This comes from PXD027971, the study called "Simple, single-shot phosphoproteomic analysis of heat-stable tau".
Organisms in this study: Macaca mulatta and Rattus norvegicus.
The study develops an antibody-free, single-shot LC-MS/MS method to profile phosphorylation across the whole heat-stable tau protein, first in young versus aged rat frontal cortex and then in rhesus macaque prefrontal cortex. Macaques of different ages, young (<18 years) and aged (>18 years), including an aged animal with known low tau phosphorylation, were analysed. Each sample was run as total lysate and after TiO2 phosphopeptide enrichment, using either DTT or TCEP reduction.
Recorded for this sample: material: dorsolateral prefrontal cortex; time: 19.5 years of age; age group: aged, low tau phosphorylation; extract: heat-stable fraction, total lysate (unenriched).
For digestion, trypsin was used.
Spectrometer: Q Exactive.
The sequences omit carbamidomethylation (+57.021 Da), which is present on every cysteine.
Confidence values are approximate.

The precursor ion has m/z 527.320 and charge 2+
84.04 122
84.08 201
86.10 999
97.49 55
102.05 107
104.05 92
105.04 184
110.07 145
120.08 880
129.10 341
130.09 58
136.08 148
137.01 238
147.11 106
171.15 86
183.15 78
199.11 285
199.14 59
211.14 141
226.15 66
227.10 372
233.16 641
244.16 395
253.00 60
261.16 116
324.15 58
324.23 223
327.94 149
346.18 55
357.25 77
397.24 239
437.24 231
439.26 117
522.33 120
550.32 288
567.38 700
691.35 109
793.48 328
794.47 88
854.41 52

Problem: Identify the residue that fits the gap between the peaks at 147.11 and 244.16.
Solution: The residue mass of proline (P) is 97.05, which matches the gap of 97.05.

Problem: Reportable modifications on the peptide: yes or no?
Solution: None to report.

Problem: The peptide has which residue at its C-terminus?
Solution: K = lysine.

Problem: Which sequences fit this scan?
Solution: {"LFPEPLLPK": "confident"}

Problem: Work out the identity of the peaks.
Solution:
- y(1), 147.11
- y(2), 244.16
- y(3), 357.25
- y(5), 567.38
- y(7), 793.48
- y(7)²⁺, 397.24
- b(2), 261.16
- y(1)-H2O, 129.10
- y(1)-NH3, 130.09
- y(2)-H2O, 226.15
- a(2), 233.16
- int PL-CO, 183.15
- int PE-CO, 199.11
- int PL, 211.14
- int PE, 227.10
- int PEP, 324.15
- int PLL, 324.23
- int PEPL, 437.24
- int PEPLL, 550.32
- E-H2O immonium, 84.04
- K-NH3 immonium, 84.08
- L/I immonium, 86.10
- E immonium, 102.05
- F immonium, 120.08

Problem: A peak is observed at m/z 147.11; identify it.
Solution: m/z 147.11 is assigned as y(1), that is, the last residue (K), charge 1+.

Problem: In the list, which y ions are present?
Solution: y1, y2, y3, y5 and y7.

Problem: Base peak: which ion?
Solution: At m/z 86.10: L/I immonium, corresponding to the immonium ion of leucine or isoleucine.